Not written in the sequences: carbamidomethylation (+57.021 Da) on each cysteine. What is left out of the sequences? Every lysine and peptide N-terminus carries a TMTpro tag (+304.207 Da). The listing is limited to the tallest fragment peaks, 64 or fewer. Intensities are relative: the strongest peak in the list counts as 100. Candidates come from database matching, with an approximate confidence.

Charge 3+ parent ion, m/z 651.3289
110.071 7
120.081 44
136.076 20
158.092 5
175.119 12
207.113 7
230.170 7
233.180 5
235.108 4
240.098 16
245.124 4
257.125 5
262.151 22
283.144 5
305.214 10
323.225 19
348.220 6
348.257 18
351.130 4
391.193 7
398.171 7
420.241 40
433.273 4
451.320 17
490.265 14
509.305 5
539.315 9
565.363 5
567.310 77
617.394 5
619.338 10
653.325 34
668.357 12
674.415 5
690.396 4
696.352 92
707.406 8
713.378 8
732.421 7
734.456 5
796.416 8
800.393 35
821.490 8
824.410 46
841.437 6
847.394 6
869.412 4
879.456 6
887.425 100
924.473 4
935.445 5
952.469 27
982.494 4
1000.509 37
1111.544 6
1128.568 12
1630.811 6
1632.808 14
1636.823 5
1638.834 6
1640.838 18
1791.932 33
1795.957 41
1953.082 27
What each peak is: {"175.12": "y1 +R", "262.15": "y2 +S", "391.19": "y3 +E", "490.27": "y4 +V", "653.33": "y5 +Y", "800.39": "y6 +F", "887.43": "y7 +S", "1000.51": "y8 +L", "1128.57": "y9 +Q", "420.24": "b1 +D", "567.31": "b2 +F", "696.35": "b3 +E", "824.41": "b4 +Q", "952.47": "b5 +Q", "158.09": "y1-NH3", "245.12": "y2-NH3", "869.41": "y7-H2O", "982.49": "y8-H2O", "1111.54": "y9-NH3", "935.45": "b5-NH3", "539.32": "a2", "668.36": "a3", "796.42": "a4", "924.47": "a5", "207.11": "int(SF-CO)", "235.11": "int(SF)", "257.13": "int(QQ)", "398.17": "int(SFY)", "120.08": "imm F", "136.08": "imm Y", "305.21": "cleaved tag"}
Likeliest peptide: DFEQQLSFYVESR
Match probability: 99%
Monoisotopic mass: 1950.9648 Da
Precursor error: +0.0 ppm
Cleavages seen: 12 of 12
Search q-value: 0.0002
Precursor neutral mass: 1950.965 Da
Residues whose order the peaks leave open: none

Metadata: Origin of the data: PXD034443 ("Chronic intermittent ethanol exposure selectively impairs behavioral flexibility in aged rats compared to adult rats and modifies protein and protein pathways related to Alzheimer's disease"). In terms of species, the sample is from Rattus norvegicus. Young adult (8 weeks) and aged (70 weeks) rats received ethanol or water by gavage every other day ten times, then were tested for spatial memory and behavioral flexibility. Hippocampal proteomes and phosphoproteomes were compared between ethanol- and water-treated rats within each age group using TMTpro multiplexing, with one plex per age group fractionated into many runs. Experimental condition: material: hippocampus; time: aged (70 weeks old at start); tmt mix: ethanol gavage and water gavage rats; fraction: 21. Protein cleavage by trypsin. The instrument used was Q Exactive HF.